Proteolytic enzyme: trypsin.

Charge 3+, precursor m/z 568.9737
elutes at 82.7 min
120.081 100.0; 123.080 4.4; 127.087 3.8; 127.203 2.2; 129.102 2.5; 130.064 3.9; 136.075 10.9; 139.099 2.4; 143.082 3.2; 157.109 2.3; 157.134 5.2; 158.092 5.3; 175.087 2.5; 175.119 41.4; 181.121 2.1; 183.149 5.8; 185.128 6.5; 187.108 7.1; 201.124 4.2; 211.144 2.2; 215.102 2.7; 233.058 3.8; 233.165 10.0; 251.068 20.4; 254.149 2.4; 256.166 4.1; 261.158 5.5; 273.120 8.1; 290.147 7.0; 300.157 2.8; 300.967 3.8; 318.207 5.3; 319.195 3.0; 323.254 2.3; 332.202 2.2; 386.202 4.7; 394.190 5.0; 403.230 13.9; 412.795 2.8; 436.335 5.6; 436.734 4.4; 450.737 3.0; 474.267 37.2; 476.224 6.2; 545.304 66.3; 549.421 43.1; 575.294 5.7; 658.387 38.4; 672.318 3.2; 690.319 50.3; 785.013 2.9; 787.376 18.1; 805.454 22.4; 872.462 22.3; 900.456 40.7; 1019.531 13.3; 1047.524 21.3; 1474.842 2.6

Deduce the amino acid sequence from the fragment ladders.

A precursor at m/z 568.9737 with charge 3+ means a neutral mass of 1703.899 Da.

y series, C-terminal end first, starting from the mass of water plus a proton (19.018):
y1 175.119: +156.101 = R
y2 290.147: +115.028 = D
y3 403.230: +113.083 = L/I
y4 474.267: +71.037 = A
y5 545.304: +71.037 = A
y6 658.387: +113.083 = L/I
y7 805.454: +147.067 = F
Intact peptide (MH+) less the final y ion: 899.45 = a gap (residues unknown)

Start at 1.007 (a proton) and follow the b series from the N-terminus:
b2 215.102: +214.095 = a gap that fits D + V (order open)
b 575.294: +360.192 = a gap (residues unknown)
b 690.319: +115.025 = D
b 787.376: +97.057 = P
b 900.456: +113.080 = L/I
b 1047.524: +147.068 = F

Combined: [gap 214.095][gap 360.192]DPLFLAALDR. These steps give only the mass of each gap. I and L are not distinguished.

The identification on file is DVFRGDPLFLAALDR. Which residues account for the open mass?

214.095 Da is DV, whose residues add up to 214.095.
360.192 Da is FRG, whose residues add up to 360.191.
Its calculated mass is 1703.900 Da, and the precursor gives 1703.899.

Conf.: firm, 99%
Peak annotations: {"120.081": "immonium F", "545.304": "y5", "690.319": "b6", "175.119": "y1", "900.456": "b8", "658.387": "y6", "474.267": "y4", "805.454": "y7", "872.462": "a8", "1047.524": "b9", "787.376": "b7", "403.230": "y3", "1019.531": "a9", "233.165": "internal LF-CO", "273.120": "y2-NH3", "187.108": "a2", "290.147": "y2", "185.128": "internal LA", "476.224": "internal FRGD", "183.149": "internal PL-CO", "575.294": "b5", "261.158": "internal LF", "158.092": "y1-NH3", "157.134": "internal LA-CO", "394.190": "b7 2+", "386.202": "y3-NH3", "256.166": "internal LAA", "143.082": "internal AA", "450.737": "b8 2+", "300.157": "internal ALD", "215.102": "b2", "157.109": "y1-H2O", "211.144": "internal PL"}